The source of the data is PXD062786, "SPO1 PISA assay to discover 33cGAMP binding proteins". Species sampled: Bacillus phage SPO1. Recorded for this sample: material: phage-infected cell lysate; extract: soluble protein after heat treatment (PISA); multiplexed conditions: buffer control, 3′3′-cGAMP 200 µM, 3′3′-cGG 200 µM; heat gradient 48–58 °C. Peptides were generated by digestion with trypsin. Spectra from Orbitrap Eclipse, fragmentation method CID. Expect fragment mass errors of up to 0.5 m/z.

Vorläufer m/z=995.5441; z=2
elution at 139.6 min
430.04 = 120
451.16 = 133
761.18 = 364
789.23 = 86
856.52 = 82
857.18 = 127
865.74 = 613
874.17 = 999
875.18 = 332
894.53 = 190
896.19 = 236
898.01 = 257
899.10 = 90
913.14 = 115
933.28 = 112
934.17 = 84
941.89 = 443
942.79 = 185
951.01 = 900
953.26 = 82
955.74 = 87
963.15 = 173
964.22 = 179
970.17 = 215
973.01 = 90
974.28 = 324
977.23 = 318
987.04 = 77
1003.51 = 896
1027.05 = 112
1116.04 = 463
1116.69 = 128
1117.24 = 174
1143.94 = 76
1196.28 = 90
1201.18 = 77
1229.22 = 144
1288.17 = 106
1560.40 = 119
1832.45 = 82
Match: (tmtpro)-AGNTIIEPTSGNTGIGLA
Conf.: 80%
Competing matches: anything else 20%
Neutral mass: 1989.074 Da
Fragment ions: 430.04: y5 | 789.23: y9 | 1229.22: y13 | 761.18: b5 | 874.17: b6 +I | 1003.51: b7 +E | 1201.18: b9 +PT | 1560.40: b13 | 970.17: y11-NH3 | 857.18: b6-NH3 | 875.18: b6 M+1